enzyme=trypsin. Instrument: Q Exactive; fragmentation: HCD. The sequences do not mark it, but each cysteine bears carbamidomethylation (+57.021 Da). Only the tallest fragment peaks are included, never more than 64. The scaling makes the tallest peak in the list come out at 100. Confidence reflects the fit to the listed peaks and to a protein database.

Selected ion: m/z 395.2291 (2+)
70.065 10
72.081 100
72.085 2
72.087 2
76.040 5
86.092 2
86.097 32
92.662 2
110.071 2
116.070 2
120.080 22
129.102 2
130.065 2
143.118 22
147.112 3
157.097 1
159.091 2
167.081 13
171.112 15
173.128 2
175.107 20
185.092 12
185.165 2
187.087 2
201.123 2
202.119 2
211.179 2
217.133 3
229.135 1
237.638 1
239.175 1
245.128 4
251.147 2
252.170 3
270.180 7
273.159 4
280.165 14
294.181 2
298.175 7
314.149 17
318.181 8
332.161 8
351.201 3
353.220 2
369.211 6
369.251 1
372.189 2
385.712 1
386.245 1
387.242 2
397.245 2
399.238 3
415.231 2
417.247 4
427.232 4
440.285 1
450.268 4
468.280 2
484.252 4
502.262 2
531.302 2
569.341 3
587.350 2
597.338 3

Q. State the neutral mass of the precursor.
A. 788.444 Da, which is the difference m/z − 1.00728 multiplied by 2.

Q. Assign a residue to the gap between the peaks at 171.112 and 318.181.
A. The step is 147.069; phenylalanine (F) has residue mass 147.068 and matches it.

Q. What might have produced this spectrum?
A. AVFPSIVG
Probability: 98%
Alternative assignments: none

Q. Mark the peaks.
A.
* 72.081 = imm V
* 86.097 = imm L/I
* 143.118 = a2
* 120.080 = imm F
* 175.107 = y2
* 314.149 = int FPS-18
* 171.112 = b2
* 280.165 = int PSI-18
* 167.081 = int PS-18
* 185.092 = int PS
* 70.065 = imm P
* 318.181 = b3
* 332.161 = int FPS
* 270.180 = y3-18
* 298.175 = int PSI
* 76.040 = y1
* 245.128 = int FP
* 484.252 = b5-18
* 597.338 = b6-18
* 217.133 = int FP-28
* 173.128 = int SI-28
* 201.123 = int SI
* 502.262 = b5
* 415.231 = b4
* 397.245 = int PSIV
* 157.097 = y2-18

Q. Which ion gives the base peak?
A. The ion imm V gives the peak at m/z 72.081; it corresponds to the immonium ion of valine.

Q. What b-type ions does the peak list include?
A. b2, b3, b4 and b5.